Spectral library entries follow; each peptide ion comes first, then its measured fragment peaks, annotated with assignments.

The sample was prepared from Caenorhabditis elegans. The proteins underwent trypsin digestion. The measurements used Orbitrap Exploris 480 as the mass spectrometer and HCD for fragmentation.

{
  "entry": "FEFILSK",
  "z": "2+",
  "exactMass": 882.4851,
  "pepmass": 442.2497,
  "data": {"120.08": [100, "Imm-F"], "129.10": [8, "y1-18"], "140.89": 3, "147.11": [7, "y1"], "173.13": [3, "int. LS-28"], "186.09": 4, "201.12": [4, "int. LS"], "211.00": 2, "216.13": [4, "y2-18"], "233.16": [8, "int. FI-28"], "234.14": [23, "y2"], "243.11": 4, "249.12": [40, "a2"], "261.16": [12, "int. FI"], "277.12": [21, "b2"], "288.82": 3, "329.22": [4, "y3-18"], "347.23": [16, "y3"], "354.69": 3, "374.25": 2, "390.20": [6, "int. EFI"], "424.18": [3, "b3"], "460.31": [9, "y4"], "595.32": 2, "607.38": [32, "y5"], "708.38": 4, "736.42": [14, "y6"], "919.95": 3}
}
Reliability: 99%

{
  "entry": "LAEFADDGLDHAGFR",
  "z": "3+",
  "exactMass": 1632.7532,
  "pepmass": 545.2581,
  "data": {"120.08": [62, "Imm-F"], "129.10": 52, "136.07": 15, "147.11": 28, "157.13": [93, "a2"], "159.09": 25, "175.12": [100, "y1"], "181.10": 22, "185.13": [46, "b2"], "201.09": [26, "int. AE"], "204.13": 25, "231.11": 17, "245.10": 20, "249.12": 24, "319.16": 18, "344.17": 73, "379.21": [19, "y3"], "436.72": [18, "y8^2"], "450.24": [24, "y4"], "494.23": [28, "y9^2"], "513.30": 28, "513.79": 62, "519.28": 23, "528.29": 48, "551.75": [39, "y10^2"], "587.28": [62, "y11^2"], "587.77": 19, "632.36": 27, "660.80": [16, "y12^2"], "661.30": 34, "702.33": [35, "y6"], "716.81": [18, "y13-17^2"], "725.32": [16, "y13^2"], "745.44": 18, "815.42": [16, "y7"], "872.43": [19, "y8"], "987.46": [24, "y9"], "1102.49": [22, "y10"], "1173.52": [20, "y11"], "1649.28": 15}
}
Reliability: 99%

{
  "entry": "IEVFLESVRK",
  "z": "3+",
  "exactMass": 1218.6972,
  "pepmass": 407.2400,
  "data": {"120.08": [100, "Imm-F"], "129.10": [24, "y1-18"], "130.09": [13, "y1-17"], "136.08": 17, "147.11": [20, "y1"], "157.13": 11, "175.12": 19, "183.11": 15, "185.16": 11, "195.09": 10, "200.14": 9, "201.12": [51, "int. EV-28"], "215.14": [54, "a2"], "217.63": 21, "219.15": [33, "int. VF-28"], "229.12": [28, "int. EV"], "233.16": [33, "int. FL-28"], "243.13": [38, "b2"], "245.16": [12, "y4^2"], "247.14": [19, "int. VF"], "249.63": 47, "261.16": [17, "int. FL"], "308.17": 9, "342.20": [14, "b3"], "366.22": [12, "y6^2"], "376.19": [13, "int. EVF"], "439.76": [41, "y7^2"], "489.31": [63, "y4"], "489.79": 12, "490.26": 9, "544.81": [17, "y9-18^2"], "552.31": 16, "553.81": [21, "y9^2"], "600.34": [10, "y5-18"], "603.34": 30, "618.35": [88, "y5"], "687.31": 12, "731.44": [76, "y6"], "800.39": 10, "878.50": [56, "y7"]}
}
Reliability: 99%